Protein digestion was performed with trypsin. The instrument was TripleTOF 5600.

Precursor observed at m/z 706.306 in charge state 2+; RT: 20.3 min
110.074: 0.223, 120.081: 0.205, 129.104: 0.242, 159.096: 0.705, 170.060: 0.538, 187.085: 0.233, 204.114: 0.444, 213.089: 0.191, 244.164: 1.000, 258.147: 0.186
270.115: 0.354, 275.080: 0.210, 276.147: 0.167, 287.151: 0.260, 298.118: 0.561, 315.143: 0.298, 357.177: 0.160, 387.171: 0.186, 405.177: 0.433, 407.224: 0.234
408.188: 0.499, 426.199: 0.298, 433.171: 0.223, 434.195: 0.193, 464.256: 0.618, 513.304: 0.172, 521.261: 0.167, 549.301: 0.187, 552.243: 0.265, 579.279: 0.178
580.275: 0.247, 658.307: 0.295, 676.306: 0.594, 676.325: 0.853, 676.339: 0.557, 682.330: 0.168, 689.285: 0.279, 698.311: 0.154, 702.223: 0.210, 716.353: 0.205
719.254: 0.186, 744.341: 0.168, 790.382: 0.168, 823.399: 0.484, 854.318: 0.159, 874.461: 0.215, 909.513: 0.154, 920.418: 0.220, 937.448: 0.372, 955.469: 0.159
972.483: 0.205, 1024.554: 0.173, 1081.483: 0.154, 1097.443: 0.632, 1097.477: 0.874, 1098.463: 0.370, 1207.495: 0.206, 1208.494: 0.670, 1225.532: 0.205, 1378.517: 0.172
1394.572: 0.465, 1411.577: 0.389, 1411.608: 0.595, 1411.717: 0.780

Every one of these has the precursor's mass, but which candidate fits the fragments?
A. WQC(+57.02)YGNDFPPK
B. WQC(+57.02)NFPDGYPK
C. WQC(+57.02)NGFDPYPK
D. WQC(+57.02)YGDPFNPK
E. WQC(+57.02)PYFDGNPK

B; WQC(+57.02)NFPDGYPK.

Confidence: 99%
Peak annotations:
120.081: imm(F)
129.104: y1-H2O
244.164: y2
287.151: a2
298.118: b2-NH3
315.143: b2
407.224: y3
433.171: int(PDGY)
464.256: y4
579.279: y5
658.307: y6-H2O
676.325: y6
719.254: b5-NH3
823.399: y7
920.418: y8-NH3
937.448: y8
1097.477: y9
1208.494: y10-NH3
1225.532: y10
1411.608: precursor